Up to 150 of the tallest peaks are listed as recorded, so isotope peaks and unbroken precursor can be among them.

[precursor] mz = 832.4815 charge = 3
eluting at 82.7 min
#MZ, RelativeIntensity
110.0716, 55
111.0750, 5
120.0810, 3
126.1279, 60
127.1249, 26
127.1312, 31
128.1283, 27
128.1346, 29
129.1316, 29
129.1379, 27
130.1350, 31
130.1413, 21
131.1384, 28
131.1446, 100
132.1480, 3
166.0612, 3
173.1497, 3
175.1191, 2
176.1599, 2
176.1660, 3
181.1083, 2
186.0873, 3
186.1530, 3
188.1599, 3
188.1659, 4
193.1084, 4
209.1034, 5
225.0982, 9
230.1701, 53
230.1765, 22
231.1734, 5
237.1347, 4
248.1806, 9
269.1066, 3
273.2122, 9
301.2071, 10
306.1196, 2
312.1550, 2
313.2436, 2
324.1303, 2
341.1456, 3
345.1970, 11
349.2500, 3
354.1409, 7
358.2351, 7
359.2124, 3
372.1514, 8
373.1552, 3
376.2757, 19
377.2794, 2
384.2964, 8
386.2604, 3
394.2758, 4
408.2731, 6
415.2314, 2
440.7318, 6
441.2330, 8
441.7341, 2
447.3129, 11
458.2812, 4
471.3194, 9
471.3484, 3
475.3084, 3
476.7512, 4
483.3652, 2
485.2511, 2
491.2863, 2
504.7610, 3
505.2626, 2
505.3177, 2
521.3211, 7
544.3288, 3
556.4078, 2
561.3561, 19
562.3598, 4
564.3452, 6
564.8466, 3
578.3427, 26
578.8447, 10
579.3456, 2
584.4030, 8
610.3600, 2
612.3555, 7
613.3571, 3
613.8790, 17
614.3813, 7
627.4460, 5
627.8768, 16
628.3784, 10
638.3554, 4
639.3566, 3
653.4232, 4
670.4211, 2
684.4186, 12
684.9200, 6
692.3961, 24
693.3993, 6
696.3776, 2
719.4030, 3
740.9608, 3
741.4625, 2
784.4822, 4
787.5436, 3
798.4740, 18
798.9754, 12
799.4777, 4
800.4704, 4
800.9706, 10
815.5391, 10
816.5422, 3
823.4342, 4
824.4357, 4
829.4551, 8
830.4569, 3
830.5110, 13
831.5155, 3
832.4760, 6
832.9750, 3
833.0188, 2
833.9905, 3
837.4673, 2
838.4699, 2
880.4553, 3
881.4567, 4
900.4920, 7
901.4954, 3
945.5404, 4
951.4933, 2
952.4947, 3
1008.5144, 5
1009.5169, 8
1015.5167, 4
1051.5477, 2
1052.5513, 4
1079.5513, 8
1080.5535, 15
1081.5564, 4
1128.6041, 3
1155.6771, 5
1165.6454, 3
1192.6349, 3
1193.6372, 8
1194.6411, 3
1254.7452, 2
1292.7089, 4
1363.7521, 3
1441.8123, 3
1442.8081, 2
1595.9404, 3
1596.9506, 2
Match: (tmt)-DLK(tmt)PENVLLDAHMNAK(tmt) - 99%
Monoisotopic mass: 2494.4186 Da; Share of listed intensity explained: 66%; Cleavages seen: 14 of 15; Order not shown by the fragments: P4-E5
Fragment assignments: {"110.0716": "imm(H)", "111.0750": "imm(H) iso1", "126.1279": "reporter", "127.1249": "reporter", "127.1312": "reporter", "128.1283": "reporter", "128.1346": "reporter", "129.1316": "reporter", "129.1379": "reporter", "130.1350": "reporter", "130.1413": "reporter", "131.1384": "reporter", "131.1446": "reporter", "132.1480": "reporter iso1", "230.1701": "whole tag", "231.1734": "whole tag iso1", "324.1303": "int. DAH", "341.1456": "int. PEN", "345.1970": "b1", "376.2757": "y1", "377.2794": "y1 iso1", "408.2731": "b3^2", "415.2314": "y5^2", "447.3129": "y2", "458.2812": "b2", "521.3211": "b5^2", "544.3288": "y3-17", "561.3561": "y3", "562.3598": "y3 iso1", "578.3427": "b6^2", "578.8447": "b6^2 iso1", "579.3456": "b6^2 iso2", "627.8768": "b7^2", "628.3784": "b7^2 iso1", "684.4186": "b8^2", "684.9200": "b8^2 iso1", "692.3961": "y4", "693.3993": "y4 iso1", "740.9608": "b9^2", "741.4625": "b9^2 iso1", "787.5436": "a3", "798.4740": "b10^2", "798.9754": "b10^2 iso1", "799.4777": "b10^2 iso2", "815.5391": "b3", "816.5422": "b3 iso1", "829.4551": "y5", "830.4569": "y5 iso1", "832.4760": "parent^3", "900.4920": "y6", "901.4954": "y6 iso1", "1015.5167": "y7", "1128.6041": "y8", "1155.6771": "b6", "1254.7452": "b7", "1595.9404": "b10", "1596.9506": "b10 iso1"}
Apparently also in the isolation window: (tmt)-GFGFGQGAGALVHSE, charge 2, m/z 831.93; its peaks: y3 372.1514, b6 823.4342, b7 880.4553, b8 951.4933, b9 1008.5144, b10 1079.5513, b11 1192.6349

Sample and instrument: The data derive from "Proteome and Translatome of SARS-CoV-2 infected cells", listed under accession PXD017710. The sample derives from Homo sapiens. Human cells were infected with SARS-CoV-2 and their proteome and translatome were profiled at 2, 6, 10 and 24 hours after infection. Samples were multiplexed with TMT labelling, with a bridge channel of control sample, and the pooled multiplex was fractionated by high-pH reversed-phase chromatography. Experimental condition: run type: fraction series; material: cells; fraction: 5. Digestion was done with trypsin. MS/MS on Q Exactive HF, fragmentation by HCD.